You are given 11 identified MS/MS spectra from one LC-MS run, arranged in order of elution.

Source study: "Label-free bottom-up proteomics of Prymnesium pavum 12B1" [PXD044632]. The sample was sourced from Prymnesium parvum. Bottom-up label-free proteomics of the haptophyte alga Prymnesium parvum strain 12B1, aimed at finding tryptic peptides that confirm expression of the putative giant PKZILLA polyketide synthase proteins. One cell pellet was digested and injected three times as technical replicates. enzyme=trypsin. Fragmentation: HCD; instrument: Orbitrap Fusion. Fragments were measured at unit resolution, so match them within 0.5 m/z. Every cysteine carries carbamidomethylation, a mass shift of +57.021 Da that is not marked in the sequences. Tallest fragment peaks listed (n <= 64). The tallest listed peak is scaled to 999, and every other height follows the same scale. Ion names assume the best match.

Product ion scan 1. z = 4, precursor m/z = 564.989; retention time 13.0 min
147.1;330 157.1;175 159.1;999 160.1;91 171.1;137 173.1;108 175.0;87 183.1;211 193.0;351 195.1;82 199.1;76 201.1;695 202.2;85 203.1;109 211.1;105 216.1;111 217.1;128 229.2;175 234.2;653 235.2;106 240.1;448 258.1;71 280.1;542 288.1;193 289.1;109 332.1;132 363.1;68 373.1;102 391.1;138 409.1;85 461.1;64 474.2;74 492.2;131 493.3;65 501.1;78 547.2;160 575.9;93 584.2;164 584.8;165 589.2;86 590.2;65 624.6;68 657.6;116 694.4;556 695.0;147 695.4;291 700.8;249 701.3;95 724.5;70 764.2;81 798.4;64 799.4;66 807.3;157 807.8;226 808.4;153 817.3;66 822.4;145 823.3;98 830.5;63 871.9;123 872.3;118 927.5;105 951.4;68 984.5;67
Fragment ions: 159.1 [b2], 234.2 [y2], 694.4 [y6], 147.1 [y1], 288.1 [b3], 584.2 [y10^2+], 807.3 [y14^2+], 822.4 [y7], 492.2 [y4], 217.1 [y2-NH3], 657.6 [y17^3+], 823.3 [y7 iso1], 589.2 [b11^2+ or y5-H2O], 474.2 [y4-H2O], 624.6 [y16^3+], 951.4 [y8], 363.1 [y3], 798.4 [y14-H2O^2+]
Proposed peptides:
- SAEVEKSDEDSEEKSDEESK	0.99
Intensity explained: 37%
Cleavages seen: 12 of 19
Neutral mass: 2255.927 Da

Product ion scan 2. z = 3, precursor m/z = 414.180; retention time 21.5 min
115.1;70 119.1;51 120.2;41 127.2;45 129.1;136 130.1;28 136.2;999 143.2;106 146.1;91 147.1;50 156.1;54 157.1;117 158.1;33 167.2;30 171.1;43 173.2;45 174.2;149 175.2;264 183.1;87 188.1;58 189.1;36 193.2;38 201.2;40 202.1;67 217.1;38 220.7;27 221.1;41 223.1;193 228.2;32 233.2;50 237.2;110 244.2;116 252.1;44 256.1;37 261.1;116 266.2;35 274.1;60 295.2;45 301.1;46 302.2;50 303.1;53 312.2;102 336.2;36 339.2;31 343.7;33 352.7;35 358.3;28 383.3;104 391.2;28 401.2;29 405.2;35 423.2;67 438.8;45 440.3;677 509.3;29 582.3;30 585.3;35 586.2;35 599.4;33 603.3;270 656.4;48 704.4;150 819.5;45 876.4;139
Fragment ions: 136.2 [imm Y], 440.3 [y4], 603.3 [y5], 175.2 [y1], 704.4 [y6], 174.2 [a2], 876.4 [y8], 157.1 [y1-H2O], 383.3 [y3], 312.2 [y2], 183.1 [b3^2+ or y3-H2O^2+], 423.2 [y4-NH3], 202.1 [b2], 302.2 [y5^2+], 295.2 [y2-NH3], 819.5 [y7], 438.8 [y8^2+], 352.7 [y6^2+], 405.2 [b4-NH3]
Proposed peptides:
- NSYGDTYGAHR	0.99
Intensity explained: 59%
Cleavages seen: 9 of 10
Neutral mass: 1239.518 Da

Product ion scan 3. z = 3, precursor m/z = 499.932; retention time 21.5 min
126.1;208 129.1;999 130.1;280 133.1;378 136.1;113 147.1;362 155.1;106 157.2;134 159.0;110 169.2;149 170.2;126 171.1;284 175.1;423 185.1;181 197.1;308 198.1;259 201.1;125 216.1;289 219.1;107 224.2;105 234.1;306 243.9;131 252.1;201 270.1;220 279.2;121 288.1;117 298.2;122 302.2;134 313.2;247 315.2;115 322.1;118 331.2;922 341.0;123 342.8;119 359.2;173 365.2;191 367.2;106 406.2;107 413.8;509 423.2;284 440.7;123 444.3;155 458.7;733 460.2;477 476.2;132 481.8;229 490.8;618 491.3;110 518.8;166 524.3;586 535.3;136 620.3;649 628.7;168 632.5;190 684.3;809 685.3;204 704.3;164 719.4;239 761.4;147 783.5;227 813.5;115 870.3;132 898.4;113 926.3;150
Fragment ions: 129.1 [y1-H2O], 331.2 [y3], 147.1 [y1], 234.1 [y2], 216.1 [y2-H2O], 313.2 [b3], 628.7 [y12^2+], 444.3 [y4], 761.4 [y7], 898.4 [y8], 224.2 [b2-H2O]
Proposed peptides:
- KLAESAHTSEIPSK	0.99
Intensity explained: 24%
Cleavages seen: 8 of 13
Neutral mass: 1496.774 Da

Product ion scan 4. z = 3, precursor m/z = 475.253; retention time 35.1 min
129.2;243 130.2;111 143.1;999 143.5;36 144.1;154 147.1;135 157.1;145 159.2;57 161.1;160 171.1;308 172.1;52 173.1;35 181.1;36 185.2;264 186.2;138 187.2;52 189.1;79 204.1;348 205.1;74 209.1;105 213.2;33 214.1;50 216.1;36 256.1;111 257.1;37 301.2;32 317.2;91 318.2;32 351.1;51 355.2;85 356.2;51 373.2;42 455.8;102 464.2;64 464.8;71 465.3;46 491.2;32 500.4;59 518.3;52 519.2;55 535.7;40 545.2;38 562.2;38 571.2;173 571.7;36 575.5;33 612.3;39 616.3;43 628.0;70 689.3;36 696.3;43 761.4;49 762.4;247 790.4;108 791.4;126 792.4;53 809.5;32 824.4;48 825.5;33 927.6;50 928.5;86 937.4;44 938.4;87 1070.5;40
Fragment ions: 143.1 [a2], 204.1 [y2], 171.1 [b2], 129.2 [y1-H2O], 571.2 [y11^2+], 147.1 [y1], 256.1 [a3], 790.4 [y7], 317.2 [y3], 355.2 [b4], 464.2 [y8^2+], 159.2 [y3^2+], 927.6 [y8], 616.3 [b7-H2O], 689.3 [y6]
Proposed peptides:
- AVIAAAHTDEQIGK	0.99
Intensity explained: 46%
Cleavages seen: 9 of 13
Neutral mass: 1422.737 Da

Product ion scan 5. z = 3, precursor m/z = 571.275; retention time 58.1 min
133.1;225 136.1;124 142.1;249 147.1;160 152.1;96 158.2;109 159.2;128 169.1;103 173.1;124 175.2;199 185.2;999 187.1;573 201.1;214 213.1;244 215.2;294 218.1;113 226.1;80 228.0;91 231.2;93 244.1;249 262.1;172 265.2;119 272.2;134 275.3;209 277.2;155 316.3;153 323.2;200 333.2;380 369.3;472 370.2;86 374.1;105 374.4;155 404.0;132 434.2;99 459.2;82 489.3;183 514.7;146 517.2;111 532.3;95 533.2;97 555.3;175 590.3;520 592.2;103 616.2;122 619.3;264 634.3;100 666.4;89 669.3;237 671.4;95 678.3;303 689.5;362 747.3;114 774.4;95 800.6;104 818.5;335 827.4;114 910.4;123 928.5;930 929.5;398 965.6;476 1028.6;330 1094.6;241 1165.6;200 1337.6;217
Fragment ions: 187.1 [a2], 590.3 [y5], 965.6 [y8], 689.5 [y6], 818.5 [y7], 215.2 [b2], 1094.6 [y9], 669.3 [y12^2+], 1337.6 [y12], 275.3 [y2], 1165.6 [y10], 489.3 [y4], 147.1 [y1], 374.4 [b7^2+ or y3], 747.3 [b7], 671.4 [y6-H2O], 774.4 [b14-H2O^2+]
Proposed peptides:
- ITCGDAEFEVTDVKK	0.99
Intensity explained: 32%
Cleavages seen: 11 of 14
Neutral mass: 1710.803 Da

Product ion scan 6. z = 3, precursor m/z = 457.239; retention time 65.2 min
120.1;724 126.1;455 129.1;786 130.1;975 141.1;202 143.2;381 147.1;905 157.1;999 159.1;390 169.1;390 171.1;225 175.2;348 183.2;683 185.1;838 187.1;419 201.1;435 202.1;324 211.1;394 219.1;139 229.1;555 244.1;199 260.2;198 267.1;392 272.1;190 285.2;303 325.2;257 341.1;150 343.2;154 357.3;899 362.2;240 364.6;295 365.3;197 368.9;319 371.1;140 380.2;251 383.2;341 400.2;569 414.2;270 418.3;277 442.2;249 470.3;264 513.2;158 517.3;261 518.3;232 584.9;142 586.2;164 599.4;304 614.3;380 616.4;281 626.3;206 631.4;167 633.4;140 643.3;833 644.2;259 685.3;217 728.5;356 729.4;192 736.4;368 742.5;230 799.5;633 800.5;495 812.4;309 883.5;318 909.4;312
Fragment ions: 147.1 [y1], 357.3 [y3], 129.1 [y1-H2O], 120.1 [imm F], 736.4 [y6], 368.9 [y6^2+], 883.5 [y7], 599.4 [y5], 470.3 [y4], 260.2 [y2], 584.9 [y10^2+]
Proposed peptides:
- SNGEVFHELPIK	0.99
Intensity explained: 22%
Cleavages seen: 8 of 11
Neutral mass: 1368.695 Da

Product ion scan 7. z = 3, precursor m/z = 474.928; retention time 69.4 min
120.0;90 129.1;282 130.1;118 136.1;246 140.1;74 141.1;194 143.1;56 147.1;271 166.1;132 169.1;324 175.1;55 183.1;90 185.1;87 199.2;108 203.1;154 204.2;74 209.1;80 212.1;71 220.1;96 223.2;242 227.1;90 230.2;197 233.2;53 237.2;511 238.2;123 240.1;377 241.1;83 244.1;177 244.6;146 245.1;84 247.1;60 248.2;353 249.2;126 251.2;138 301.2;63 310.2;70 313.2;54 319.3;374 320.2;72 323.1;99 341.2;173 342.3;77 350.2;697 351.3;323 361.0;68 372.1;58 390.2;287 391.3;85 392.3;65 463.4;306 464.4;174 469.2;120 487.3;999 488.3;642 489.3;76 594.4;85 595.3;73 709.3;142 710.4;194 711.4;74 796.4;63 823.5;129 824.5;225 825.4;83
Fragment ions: 487.3 [y5], 350.2 [b3], 237.2 [b2], 319.3 [y3], 248.2 [y2], 463.4 [b4], 390.2 [y4], 129.1 [y1-H2O], 147.1 [y1], 230.2 [y2-H2O], 244.1 [y5^2+], 709.3 [b6], 823.5 [b7], 594.4 [b5], 391.3 [y4 iso1], 209.1 [a2]
Proposed peptides:
- VHLIMDNLPAATK	0.99
Intensity explained: 44%
Cleavages seen: 11 of 12
Neutral mass: 1421.762 Da

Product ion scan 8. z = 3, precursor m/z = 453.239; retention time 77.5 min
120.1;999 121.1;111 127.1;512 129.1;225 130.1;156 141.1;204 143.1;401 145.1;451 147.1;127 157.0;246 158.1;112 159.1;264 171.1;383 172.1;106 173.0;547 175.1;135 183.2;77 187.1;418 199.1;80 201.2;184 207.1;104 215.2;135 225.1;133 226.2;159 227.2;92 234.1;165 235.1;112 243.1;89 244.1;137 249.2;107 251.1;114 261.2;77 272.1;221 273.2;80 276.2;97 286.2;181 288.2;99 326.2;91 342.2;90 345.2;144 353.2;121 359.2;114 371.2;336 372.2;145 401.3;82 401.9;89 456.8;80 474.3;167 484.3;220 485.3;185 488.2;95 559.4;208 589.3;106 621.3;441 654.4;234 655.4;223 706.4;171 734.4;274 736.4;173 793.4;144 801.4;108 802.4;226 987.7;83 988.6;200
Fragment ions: 120.1 [imm F], 173.0 [b2], 145.1 [a2], 371.2 [y3 or b4], 654.4 [y6], 129.1 [y1-H2O], 272.1 [b3], 484.3 [y4], 234.1 [y2], 244.1 [a3], 147.1 [y1], 353.2 [b4-H2O or y3-H2O], 801.4 [y7], 401.3 [y7^2+], 456.8 [y8-H2O^2+]
Proposed peptides:
- GDVVGEFGLLHSK	0.99
Intensity explained: 33%
Cleavages seen: 7 of 12
Neutral mass: 1356.695 Da

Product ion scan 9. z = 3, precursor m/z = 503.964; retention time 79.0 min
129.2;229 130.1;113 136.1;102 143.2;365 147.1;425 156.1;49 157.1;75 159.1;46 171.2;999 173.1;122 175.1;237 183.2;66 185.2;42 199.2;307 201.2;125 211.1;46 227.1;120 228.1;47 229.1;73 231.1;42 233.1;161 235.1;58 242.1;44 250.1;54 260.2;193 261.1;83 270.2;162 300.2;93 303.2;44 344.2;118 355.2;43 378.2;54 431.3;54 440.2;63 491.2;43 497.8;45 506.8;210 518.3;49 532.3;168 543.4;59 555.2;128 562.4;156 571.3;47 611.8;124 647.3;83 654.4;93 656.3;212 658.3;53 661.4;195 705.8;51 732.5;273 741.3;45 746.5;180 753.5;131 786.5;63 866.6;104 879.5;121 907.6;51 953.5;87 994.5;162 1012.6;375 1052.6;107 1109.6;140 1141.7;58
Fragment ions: 171.2 [a2], 147.1 [y1], 1012.6 [y9], 199.2 [b2], 656.3 [y12^2+], 506.8 [y9^2+], 260.2 [y2], 562.4 [y10-H2O^2+], 786.5 [y7], 543.4 [y5], 1141.7 [y10], 658.3 [y6], 705.8 [y13^2+], 571.3 [y10^2+], 242.1 [y2-H2O]
Proposed peptides:
- VVGIEPEKDLAVLK	0.99
Intensity explained: 38%
Cleavages seen: 9 of 13
Neutral mass: 1508.870 Da

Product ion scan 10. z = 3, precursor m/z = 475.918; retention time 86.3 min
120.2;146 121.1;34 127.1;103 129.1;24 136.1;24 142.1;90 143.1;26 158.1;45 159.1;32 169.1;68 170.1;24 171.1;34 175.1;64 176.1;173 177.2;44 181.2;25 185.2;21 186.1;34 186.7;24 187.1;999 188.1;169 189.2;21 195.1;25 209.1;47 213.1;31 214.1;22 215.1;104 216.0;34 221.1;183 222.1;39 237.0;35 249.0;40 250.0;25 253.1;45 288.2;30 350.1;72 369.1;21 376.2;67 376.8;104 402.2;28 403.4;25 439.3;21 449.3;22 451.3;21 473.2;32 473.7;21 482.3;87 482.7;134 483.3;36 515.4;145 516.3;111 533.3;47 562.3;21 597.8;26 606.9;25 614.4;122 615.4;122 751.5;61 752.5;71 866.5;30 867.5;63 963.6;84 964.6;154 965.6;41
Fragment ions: 187.1 [a2], 120.2 [imm F], 515.4 [y4], 482.7 [y8^2+], 614.4 [y5], 215.1 [b2], 963.6 [y8], 175.1 [y1], 751.5 [y6], 158.1 [y1-NH3], 866.5 [y7], 288.2 [y2], 402.2 [y3]
Proposed peptides:
- DVFTPDHVLNLR	0.99
Intensity explained: 42%
Cleavages seen: 9 of 11
Neutral mass: 1424.732 Da

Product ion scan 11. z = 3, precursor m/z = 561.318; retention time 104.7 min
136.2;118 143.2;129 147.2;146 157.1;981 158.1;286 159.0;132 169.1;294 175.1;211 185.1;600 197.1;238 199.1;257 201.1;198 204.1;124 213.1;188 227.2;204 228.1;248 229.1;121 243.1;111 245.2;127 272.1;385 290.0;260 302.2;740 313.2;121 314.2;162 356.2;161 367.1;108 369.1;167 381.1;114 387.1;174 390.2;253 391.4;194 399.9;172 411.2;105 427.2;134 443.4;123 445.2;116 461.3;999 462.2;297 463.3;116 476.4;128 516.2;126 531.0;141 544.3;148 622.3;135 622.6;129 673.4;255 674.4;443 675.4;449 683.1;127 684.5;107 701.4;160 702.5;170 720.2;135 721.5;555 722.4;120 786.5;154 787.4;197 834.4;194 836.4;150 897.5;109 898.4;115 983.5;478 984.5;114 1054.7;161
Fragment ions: 461.3 [y4], 157.1 [a2 or y1-H2O], 185.1 [b2], 272.1 [y2-NH3], 462.2 [y4 iso1], 673.4 [y6], 390.2 [y3], 175.1 [y1], 314.2 [b3], 786.5 [y7], 516.2 [b5], 443.4 [y8^2+]
Proposed peptides:
- ALESDLAPVLIVATNR	0.99
Intensity explained: 31%
Cleavages seen: 9 of 15
Neutral mass: 1680.932 Da